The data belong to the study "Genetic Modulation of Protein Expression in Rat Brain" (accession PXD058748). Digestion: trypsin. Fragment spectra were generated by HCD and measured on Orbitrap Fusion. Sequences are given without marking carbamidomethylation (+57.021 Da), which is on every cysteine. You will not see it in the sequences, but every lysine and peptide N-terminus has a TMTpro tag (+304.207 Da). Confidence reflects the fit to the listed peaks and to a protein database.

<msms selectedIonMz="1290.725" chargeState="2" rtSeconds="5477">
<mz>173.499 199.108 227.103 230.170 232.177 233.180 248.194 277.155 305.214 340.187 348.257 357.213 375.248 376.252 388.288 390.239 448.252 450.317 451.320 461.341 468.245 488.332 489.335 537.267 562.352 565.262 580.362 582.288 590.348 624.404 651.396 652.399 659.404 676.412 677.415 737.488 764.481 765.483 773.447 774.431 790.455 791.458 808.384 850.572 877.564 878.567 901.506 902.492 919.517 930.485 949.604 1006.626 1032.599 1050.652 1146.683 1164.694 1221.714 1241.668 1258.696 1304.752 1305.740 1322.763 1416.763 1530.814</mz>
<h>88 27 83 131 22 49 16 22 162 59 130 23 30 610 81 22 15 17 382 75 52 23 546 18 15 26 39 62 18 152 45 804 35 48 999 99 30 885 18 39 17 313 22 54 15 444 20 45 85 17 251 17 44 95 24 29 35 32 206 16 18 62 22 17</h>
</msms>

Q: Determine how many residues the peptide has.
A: It has 18 residues.

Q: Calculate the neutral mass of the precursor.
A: Taking the proton mass 1.00728 off the m/z and then multiplying by 2 gives 2579.435 Da.

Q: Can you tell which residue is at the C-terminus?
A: It is lysine (K).

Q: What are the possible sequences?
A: ALYLIATNGTPELQNPEK - 99%

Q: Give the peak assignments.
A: 451.320 y1, 580.362 y2, 677.415 y3, 791.458 y4, 919.517 y5, 1032.599 y6, 1258.696 y8, 1416.763 y10, 1530.814 y11, 376.252 b1, 489.335 b2, 652.399 b3, 765.483 b4, 878.567 b5, 949.604 b6, 1050.652 b7, 1164.694 b8, 1221.714 b9, 1322.763 b10, 562.352 y2-H2O, 659.404 y3-H2O, 773.447 y4-H2O, 774.431 y4-NH3, 901.506 y5-H2O, 902.492 y5-NH3, 1241.668 y8-NH3, 1146.683 b8-H2O, 1304.752 b10-H2O, 1305.740 b10-NH3, 348.257 a1, 461.341 a2, 624.404 a3, 737.488 a4, 850.572 a5, 199.108 TP internal, 227.103 PE internal, 277.155 LY internal, 340.187 PEL internal, 390.239 LYL internal, 468.245 PELQ internal, 582.288 PELQN internal, 305.214 whole tag

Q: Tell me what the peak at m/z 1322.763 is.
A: Ion b10 is the peak at m/z 1322.763: the first 10 residues (ALYLIATNGT), charge 1+.

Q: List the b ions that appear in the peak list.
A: b1, b2, b3, b4, b5, b6, b7, b8, b9 and b10.

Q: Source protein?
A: Serine/threonine-protein kinase PAK 1 (Pak1, P35465), residues 471 to 488 (not unique: other genes encoding it, 1).

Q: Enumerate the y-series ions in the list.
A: y1, y2, y3, y4, y5, y6, y8, y10 and y11.